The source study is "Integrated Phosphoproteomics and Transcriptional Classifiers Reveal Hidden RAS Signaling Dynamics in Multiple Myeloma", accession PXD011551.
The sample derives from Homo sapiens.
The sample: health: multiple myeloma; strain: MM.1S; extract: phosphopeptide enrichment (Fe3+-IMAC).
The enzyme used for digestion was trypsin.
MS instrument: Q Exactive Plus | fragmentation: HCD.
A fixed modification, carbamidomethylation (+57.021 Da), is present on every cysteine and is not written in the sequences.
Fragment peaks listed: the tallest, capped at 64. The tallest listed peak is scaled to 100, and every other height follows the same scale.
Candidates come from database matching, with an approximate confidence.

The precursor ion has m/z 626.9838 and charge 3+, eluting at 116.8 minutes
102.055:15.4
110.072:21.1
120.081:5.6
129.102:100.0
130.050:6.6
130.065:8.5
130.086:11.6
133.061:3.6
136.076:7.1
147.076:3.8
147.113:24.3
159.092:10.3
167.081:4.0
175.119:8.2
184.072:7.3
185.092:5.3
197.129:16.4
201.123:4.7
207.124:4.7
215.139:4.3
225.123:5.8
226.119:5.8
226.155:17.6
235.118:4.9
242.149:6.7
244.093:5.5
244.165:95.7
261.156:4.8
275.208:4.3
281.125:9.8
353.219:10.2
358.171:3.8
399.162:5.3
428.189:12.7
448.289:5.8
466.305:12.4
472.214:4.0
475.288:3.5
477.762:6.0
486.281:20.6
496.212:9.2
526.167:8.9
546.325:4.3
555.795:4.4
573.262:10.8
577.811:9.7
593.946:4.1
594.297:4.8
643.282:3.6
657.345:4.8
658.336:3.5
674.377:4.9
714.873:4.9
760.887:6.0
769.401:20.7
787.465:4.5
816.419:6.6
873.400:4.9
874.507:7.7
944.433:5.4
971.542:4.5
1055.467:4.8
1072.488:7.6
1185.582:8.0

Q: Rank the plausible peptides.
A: [Acetyl]-S[Phospho]LKLQASNVTNKNDPK 99%

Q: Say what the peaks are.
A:
y1-H2O: 129.102
y1-NH3: 130.086
y1: 147.113
b2-H3PO4: 225.123
y2-H2O: 226.155
y2: 244.165
b3-H3PO4: 353.219
int(KND): 358.171
b4-H3PO4: 466.305
int(NKND): 472.214
y11^2: 594.297
y12^2: 658.336
y13^2: 714.873
b13^2: 760.887
b14-H3PO4^2: 769.401
y7: 816.419

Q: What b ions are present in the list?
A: b13.

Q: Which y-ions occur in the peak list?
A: y1, y2, y7, y11, y12 and y13.

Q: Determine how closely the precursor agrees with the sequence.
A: Expected m/z 626.9822; deviation +2.5 ppm.